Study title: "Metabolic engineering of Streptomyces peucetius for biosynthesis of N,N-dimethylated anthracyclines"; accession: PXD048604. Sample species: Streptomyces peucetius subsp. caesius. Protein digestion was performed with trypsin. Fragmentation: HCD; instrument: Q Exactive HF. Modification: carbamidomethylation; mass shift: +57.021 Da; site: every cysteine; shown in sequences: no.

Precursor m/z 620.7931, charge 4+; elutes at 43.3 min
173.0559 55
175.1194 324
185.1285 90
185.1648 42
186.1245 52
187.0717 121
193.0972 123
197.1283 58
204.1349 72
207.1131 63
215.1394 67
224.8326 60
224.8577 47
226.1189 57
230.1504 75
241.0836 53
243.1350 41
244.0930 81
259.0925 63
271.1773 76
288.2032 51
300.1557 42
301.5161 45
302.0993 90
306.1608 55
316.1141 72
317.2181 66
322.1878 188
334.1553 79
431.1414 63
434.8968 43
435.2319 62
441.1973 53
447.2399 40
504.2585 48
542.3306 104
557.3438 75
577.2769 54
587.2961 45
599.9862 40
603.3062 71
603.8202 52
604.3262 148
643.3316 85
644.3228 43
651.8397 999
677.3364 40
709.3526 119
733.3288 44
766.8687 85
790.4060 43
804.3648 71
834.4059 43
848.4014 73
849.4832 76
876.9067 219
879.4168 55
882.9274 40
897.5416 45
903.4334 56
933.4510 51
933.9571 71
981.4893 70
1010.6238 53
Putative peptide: IADGEELGYDDPAVRGHSFEFR (confident, 99%)
Molecular formula: C109H158N30O37
Precursor mass error: +1.2 ppm
Source protein: biotin carboxylase (OGH68_23045, A0ABY6IAS3)
Residues: 314-335
Measured neutral mass: 2479.143 Da
Residues whose order the peaks leave open: I1-A2, G4-E6, P12-R15, G16-F19
Assigned peaks: 175.12 = y1, 322.19 = y2, 226.12 = y3 2+, 879.42 = y7, 651.84 = y11 2+, 434.90 = y11 3+, 709.35 = y12 2+, 766.87 = y13 2+, 848.40 = y14 2+, 876.91 = y15 2+, 933.45 = y16 2+, 185.13 = b2, 300.16 = b3, 643.33 = y11-NH3 2+, 173.06 = internal-DG, 187.07 = internal-AD, 215.14 = internal-EL-CO, 241.08 = internal-EE-H2O, 243.14 = internal-EL, 244.09 = internal-ADG, 259.09 = internal-EE, 302.10 = internal-DGE, 316.11 = internal-GEE, 431.14 = internal-DGEE, 435.23 = y11 3+ 13C, 933.96 = y16 2+ 13C